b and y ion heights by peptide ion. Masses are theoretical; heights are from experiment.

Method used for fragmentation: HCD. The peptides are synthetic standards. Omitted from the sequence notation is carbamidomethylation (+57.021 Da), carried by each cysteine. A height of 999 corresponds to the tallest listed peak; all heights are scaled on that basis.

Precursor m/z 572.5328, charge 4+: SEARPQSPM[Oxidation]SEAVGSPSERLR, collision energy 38
175.119 450 y1
217.082 649 b2
222.656 60 y3^2
287.177 40 y4^2
288.119 270 b3
288.203 70 y2
378.685 60 b7^2
379.219 180 y6^2
422.735 110 y7^2
427.212 110 b8^2
444.220 250 b4
444.304 50 y3
451.246 450 y8^2
500.780 410 y9^2
511.256 120 y14^3
536.299 749 y10^2
541.273 70 b5
600.820 270 y11^2
644.336 999 y12^2
669.331 270 b6
691.016 90 y19^3
717.854 130 y13^2
756.363 579 b7
766.380 70 y14^2
844.464 70 y7
901.485 200 y8
1000.503 50 y18^2

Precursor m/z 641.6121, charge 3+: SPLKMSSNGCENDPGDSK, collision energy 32
147.113 40 y1
185.092 140 b2
234.145 270 y2
252.127 40 y5^2
298.176 70 b3
349.172 40 y3
406.193 60 y4
423.213 20 b8^2
426.271 50 b4
451.724 90 b9^2
503.246 999 y5
511.198 50 y9^2
557.312 70 b5
618.273 130 y6
644.344 60 b6
653.282 10 b12^2
710.795 10 b13^2
731.376 40 b7
732.316 250 y7
813.330 40 y15^2
861.358 280 y8
869.872 30 y16^2
902.440 100 b9
1021.389 60 y9
1062.471 30 b10
1078.411 50 y10

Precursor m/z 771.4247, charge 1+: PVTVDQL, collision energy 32
197.128 599 b2
260.160 120 y2
298.176 999 b3
375.187 190 y3
397.245 230 b4
512.271 549 b5
575.304 80 y5
640.330 110 b6

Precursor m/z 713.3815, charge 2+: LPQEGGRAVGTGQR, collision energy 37
175.119 833 y1
211.144 166 b2
479.762 999 y10^2
518.268 333 y5
544.284 166 y11^2
617.337 166 y6
656.839 999 y13^2
688.374 500 y7
1251.644 166 b13

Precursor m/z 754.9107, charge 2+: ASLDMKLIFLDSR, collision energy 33
159.076 120 b2
175.119 70 y1
262.151 999 y2
272.160 40 b3
377.178 80 y3
387.187 350 b4
490.262 110 y4
496.300 60 y8^2
518.228 100 b5
561.821 80 y9^2
619.334 80 y10^2
637.330 470 y5
646.323 50 b6
675.876 70 y11^2
719.392 90 y12^2
750.414 619 y6
759.407 250 b7
863.499 829 y7
872.491 100 b8
991.594 410 y8
1019.559 30 b9
1122.634 200 y9
1132.643 20 b10
1237.661 180 y10
1247.670 50 b11
1350.745 30 y11

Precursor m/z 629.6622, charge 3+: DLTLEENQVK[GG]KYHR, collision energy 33
175.119 260 y1
229.118 450 b2
302.172 30 y4^2
312.178 120 y2
330.166 230 b3
423.241 40 y5^2
472.775 30 y6^2
475.241 290 y3
536.804 60 y7^2
572.293 10 b5
593.826 290 y8^2
603.336 280 y4
658.347 410 y9^2
722.868 999 y10^2
779.410 709 y11^2
829.934 959 y12^2
845.474 300 y5
944.542 150 y6
1072.601 60 y7
1186.644 60 y8
1315.687 40 y9
1444.729 30 y10

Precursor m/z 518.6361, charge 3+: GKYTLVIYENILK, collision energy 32
147.113 120 y1
186.124 80 b2
187.144 20 y3^2
260.197 160 y2
308.687 10 y5^2
349.187 40 b3
373.281 60 y3
390.219 80 y6^2
446.761 30 y7^2
450.235 80 b4
487.324 200 y4
534.292 60 b9^2
563.319 410 b5
616.366 440 y5
662.387 549 b6
775.471 100 b7
779.430 999 y6
892.514 390 y7
991.582 30 y8

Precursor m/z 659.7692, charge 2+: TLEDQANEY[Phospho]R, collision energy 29
175.119 120 y1
215.139 879 b2
344.182 160 b3
418.149 220 y2
459.209 100 b4
547.191 210 y3
552.703 90 y8^2
587.267 50 b5
609.245 40 y9^2
661.234 679 y4
732.271 999 y5
860.330 90 y6
975.357 899 y7
1104.399 739 y8

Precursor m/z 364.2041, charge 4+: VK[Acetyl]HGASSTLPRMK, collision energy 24
147.113 40 y1
204.124 90 b3^2
232.634 60 b4^2
266.157 200 y4^2
268.153 40 b5^2
270.181 20 b2
311.669 40 b6^2
322.699 40 y5^2
355.185 40 b7^2
373.223 50 y6^2
395.545 20 y11^3
405.709 50 b8^2
407.240 60 b3
416.739 80 y7^2
434.254 10 y3
452.247 330 y12^3
460.255 180 y8^2
464.262 40 b4
495.774 30 y9^2
524.284 60 y10^2
531.307 999 y4
535.299 50 b5
592.814 40 y11^2
622.331 40 b6
644.391 100 y5
709.363 30 b7
745.439 50 y6
810.410 20 b8

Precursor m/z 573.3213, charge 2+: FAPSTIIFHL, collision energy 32
132.102 10 y1
219.113 190 b2
269.161 370 y2
321.702 20 y5^2
416.229 280 y3
464.269 999 y8^2
499.787 30 y9^2
529.313 250 y4
642.397 170 y5
743.445 320 y6
830.477 480 y7
927.530 390 y8
998.567 20 y9